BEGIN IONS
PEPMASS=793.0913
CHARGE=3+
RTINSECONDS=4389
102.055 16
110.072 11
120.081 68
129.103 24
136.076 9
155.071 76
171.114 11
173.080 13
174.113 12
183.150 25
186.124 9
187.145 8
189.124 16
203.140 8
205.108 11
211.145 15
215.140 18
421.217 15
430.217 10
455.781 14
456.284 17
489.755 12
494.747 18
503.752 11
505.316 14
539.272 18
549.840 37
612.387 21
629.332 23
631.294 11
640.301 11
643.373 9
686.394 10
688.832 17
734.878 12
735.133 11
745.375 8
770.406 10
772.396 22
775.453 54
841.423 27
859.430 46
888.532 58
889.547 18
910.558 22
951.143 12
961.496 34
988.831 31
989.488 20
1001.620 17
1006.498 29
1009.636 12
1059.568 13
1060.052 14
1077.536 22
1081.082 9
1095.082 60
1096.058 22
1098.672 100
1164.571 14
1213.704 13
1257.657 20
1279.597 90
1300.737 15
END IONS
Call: NVRTATESFASDPILYRPVAVA [0.99]
Mods: none | Formula: C106H169N29O33 | Explained intensity: 69% | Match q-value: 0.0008 | Taxon: Homo sapiens | Order taken from the database: N1-E7, P18-V19, V21-A22
Peak identities:
1098.672 y10
1279.597 b12
120.081 imm F
1095.082 b20²⁺
888.532 y8
775.453 y7
859.430 b8
549.840 y10²⁺
961.496 b17²⁺
1006.498 b9
841.423 b8-H2O
183.150 internal-PI-CO
772.396 b7
1077.536 b10
612.387 y6
989.488 b9-NH3
539.272 b10²⁺
494.747 b9-H2O²⁺
1001.620 y9
456.284 y5
688.832 b13²⁺
189.124 y2
102.055 imm E
421.217 b8-H2O²⁺
1300.737 y12
211.145 internal-PI
1164.571 b11
1059.568 b19²⁺
1213.704 y11
503.752 b9²⁺
171.114 y2-H2O
631.294 b12-H2O²⁺
640.301 b12²⁺
686.394 y13²⁺
430.217 b8²⁺
186.124 a2
136.076 imm Y
745.375 b14²⁺

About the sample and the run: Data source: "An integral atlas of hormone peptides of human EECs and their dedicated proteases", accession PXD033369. The sample material stems from Homo sapiens. Experimental condition: genotype: wild type. No protease step here; the peptides were measured undigested. The mass spectrometer was Orbitrap Exploris 480.